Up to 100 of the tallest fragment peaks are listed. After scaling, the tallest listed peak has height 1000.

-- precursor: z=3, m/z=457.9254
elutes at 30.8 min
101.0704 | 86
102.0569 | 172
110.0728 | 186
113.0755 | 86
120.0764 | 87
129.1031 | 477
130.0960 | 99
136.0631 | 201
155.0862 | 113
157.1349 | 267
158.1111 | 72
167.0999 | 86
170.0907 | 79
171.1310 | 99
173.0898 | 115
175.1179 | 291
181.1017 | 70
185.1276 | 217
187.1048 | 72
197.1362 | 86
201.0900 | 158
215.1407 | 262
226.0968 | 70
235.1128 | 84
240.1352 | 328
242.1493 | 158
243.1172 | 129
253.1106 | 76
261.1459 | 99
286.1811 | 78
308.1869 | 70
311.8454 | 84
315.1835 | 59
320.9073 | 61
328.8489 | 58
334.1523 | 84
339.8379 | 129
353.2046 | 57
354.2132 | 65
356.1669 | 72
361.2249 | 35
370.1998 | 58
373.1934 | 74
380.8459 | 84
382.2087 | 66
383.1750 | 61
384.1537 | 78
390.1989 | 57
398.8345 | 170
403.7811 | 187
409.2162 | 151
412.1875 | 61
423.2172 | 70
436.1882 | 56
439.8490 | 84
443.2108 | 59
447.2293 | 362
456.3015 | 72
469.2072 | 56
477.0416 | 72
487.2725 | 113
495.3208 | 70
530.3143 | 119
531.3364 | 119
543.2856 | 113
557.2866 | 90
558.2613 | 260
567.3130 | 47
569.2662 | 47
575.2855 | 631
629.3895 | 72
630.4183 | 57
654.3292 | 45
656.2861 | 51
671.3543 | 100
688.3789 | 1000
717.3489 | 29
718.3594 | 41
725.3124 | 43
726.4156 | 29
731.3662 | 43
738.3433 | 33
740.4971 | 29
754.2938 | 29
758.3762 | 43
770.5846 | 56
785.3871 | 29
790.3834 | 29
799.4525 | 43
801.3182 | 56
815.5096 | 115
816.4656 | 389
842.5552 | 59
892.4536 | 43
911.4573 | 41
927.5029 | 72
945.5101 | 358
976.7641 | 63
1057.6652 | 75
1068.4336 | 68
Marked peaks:
y1+ +R: 175.1179
y4+ +GNT: 447.2293
y5+ +Q: 575.2855
y6+ +L: 688.3789
y7+ +K: 816.4656
y8+ +E: 945.5101
b2+ +LA: 185.1276
y5-NH3+: 558.2613
y6-NH3+: 671.3543
y8-H2O+: 927.5029
a2+: 157.1349
internal AEIE: 443.2108
Imm-Q: 101.0704
Top candidate: LAEIEKLQGNTR
Conf.: confident
Modifications: none | Elemental formula: C58H102N18O20 | Monoisotopic mass: 1370.7518 Da | Precursor error: +1.9 ppm | Cleavages seen: 7 of 11 | Protein match: Phage shock protein A (IM30), suppresses sigma54-dependent transcription (Cgl1961, Q8NP60) | Residues: 66-77 | Measured neutral mass: 1370.754 Da | Order taken from the database: L1-A2, E3-I4, G9-T11

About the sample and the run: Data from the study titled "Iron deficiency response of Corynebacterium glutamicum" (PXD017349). Source organism: Corynebacterium glutamicum ATCC 13032. Recorded for this sample: strain: ATCC 13032; genotype: wild type; material: cells; medium: glucose minimal medium; time: late exponential phase; treatment: regular iron; dose: 36 µM iron. Proteins were proteolysed with trypsin. Which instrument? TripleTOF 6600.